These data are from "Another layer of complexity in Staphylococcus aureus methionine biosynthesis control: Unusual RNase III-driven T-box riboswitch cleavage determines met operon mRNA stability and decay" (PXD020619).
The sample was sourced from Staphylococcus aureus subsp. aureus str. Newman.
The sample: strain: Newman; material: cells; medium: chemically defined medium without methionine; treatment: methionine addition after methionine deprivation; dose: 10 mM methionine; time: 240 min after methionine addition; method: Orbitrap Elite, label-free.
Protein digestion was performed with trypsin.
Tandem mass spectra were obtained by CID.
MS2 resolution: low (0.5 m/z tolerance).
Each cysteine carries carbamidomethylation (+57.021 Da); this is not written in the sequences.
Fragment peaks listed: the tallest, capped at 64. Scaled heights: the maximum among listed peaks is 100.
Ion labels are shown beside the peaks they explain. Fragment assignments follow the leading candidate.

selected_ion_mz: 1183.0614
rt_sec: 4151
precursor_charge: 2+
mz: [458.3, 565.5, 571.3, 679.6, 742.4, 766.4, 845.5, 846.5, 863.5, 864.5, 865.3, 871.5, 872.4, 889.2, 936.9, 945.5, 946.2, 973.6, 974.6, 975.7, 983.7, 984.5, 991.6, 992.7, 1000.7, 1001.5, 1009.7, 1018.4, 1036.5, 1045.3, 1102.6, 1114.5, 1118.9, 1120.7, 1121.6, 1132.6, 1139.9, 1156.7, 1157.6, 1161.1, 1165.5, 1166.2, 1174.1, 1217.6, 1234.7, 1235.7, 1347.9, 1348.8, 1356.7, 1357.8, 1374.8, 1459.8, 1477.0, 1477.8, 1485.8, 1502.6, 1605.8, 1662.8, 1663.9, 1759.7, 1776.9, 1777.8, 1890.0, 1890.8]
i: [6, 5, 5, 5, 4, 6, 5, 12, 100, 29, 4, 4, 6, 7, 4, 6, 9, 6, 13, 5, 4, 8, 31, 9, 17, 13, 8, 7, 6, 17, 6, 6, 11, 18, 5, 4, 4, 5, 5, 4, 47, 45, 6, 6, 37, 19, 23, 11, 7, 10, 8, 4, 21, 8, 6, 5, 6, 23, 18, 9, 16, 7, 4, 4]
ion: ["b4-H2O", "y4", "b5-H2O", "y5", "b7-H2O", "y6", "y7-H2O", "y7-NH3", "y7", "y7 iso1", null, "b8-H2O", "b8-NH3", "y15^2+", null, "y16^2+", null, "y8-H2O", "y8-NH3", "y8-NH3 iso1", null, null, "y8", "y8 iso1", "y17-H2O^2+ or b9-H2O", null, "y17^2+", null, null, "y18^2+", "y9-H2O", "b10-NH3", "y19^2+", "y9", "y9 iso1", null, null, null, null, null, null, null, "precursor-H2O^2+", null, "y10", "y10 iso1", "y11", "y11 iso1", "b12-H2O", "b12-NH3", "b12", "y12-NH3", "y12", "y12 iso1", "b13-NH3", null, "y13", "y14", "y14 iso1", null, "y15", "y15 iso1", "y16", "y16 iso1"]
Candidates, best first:
#1 EFAQLNGEEINEQPSNFKDR (high, 99%)
Protein: Chaperone protein DnaJ (dnaJ, A6QHC2)
Organism: Staphylococcus aureus
Measured neutral mass: 2364.108 Da